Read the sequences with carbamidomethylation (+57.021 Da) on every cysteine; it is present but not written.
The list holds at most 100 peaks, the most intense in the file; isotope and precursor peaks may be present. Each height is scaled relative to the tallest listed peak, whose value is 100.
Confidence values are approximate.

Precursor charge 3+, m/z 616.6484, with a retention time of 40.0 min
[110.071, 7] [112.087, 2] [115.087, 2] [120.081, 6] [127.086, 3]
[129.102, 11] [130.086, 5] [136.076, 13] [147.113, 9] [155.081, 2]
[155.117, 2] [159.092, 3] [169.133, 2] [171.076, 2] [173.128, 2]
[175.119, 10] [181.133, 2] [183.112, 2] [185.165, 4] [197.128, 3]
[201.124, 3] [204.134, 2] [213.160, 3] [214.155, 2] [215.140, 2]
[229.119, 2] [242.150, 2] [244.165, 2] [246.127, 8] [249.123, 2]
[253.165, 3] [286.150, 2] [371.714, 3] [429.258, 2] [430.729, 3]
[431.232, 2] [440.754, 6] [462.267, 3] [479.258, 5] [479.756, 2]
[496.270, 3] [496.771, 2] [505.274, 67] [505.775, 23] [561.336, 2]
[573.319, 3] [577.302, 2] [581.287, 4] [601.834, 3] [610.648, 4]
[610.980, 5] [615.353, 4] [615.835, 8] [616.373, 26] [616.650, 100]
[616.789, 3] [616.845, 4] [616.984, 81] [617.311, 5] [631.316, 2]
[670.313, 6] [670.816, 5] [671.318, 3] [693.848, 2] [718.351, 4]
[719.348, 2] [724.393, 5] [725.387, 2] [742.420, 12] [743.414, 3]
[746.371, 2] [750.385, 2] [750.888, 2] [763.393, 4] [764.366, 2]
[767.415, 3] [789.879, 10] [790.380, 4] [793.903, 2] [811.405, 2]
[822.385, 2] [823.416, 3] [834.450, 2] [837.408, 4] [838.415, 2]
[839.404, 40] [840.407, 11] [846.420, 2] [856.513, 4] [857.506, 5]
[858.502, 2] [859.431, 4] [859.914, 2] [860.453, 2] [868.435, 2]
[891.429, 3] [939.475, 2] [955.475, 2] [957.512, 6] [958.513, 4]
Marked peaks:
| m/z | ion |
|---|---|
| 616.650 | parent^3+ |
| 616.984 | parent^3+ iso1 |
| 505.274 | y8^2+ |
| 839.404 | b7 |
| 505.775 | y8^2+ iso1 |
| 136.076 | imm. Y |
| 840.407 | b7 iso1 |
| 175.119 | y1 |
| 789.879 | y13^2+ |
| 440.754 | y7^2+ |
| 120.081 | imm. F |
| 724.393 | y6 |
| 610.980 | parent-H2O^3+ iso1 |
| 837.408 | b14^2+ |
| 610.648 | parent-H2O^3+ |
| 185.165 | int VL-CO |
| 790.380 | y13^2+ iso1 |
| 496.270 | y8-H2O^2+ |
| 253.165 | b2-NH3 |
| 213.160 | int VL |
| 462.267 | y4 |
| 201.124 | int LS |
| 127.086 | b2-NH3^2+ |
| 112.087 | imm. R-NH3 |
| 750.385 | b12^2+ |
| 693.848 | b11^2+ |
| 746.371 | y12^2+ |
| 811.405 | a7 |
| 822.385 | b7-NH3 |
| 173.128 | int LS-CO |
| 183.112 | int LS-H2O |
| 793.903 | b13^2+ |
| 561.336 | y5 |
| 577.302 | b5 |
| 496.771 | y8-H2O^2+ iso1 |
| 750.888 | b12^2+ iso1 |
| 286.150 | int ER |
Proposed sequence: IRSGYFDERYVLSSR 0.99
Molecular formula: C82H126N24O25
Monoisotopic mass: 1846.9326 Da
Precursor mass error: -5.0 ppm
Share of listed intensity explained: 65%
Bonds covered: 11 of 14
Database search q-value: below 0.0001
Precursor neutral mass: 1846.923 Da

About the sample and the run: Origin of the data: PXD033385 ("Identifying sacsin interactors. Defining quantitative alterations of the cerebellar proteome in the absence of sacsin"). The study's record names Homo sapiens and Mus musculus. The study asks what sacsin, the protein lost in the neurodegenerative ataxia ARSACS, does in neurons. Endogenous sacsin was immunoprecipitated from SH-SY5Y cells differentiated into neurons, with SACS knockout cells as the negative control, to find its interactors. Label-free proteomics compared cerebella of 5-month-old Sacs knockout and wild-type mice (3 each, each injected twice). Conditions of this sample: strain: C57BL/6; material: cerebellum; genotype: Sacs knockout; extract: whole tissue lysate (8 M urea); method: Orbitrap Exploris 480. The peptides result from digestion with trypsin. Fragment ions were generated by HCD.